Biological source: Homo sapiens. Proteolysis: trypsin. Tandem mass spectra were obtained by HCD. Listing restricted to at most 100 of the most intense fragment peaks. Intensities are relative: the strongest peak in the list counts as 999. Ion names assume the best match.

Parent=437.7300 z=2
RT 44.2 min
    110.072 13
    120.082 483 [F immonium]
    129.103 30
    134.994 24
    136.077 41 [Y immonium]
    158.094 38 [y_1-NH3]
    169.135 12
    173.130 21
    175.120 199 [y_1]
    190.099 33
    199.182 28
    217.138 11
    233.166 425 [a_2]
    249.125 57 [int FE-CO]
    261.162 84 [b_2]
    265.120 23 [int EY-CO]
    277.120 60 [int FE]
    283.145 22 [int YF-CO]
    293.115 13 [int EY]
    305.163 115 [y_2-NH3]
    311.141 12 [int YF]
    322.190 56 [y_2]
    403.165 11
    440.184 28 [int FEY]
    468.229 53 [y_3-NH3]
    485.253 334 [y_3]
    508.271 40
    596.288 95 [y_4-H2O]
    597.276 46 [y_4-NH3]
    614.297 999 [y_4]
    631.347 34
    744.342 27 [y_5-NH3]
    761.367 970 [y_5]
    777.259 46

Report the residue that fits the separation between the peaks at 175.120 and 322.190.
The two peaks differ by 147.070; this matches phenylalanine (F), residue mass 147.068.

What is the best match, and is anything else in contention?
IFEYFR
ID confidence: 99%

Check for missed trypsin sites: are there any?
No missed sites.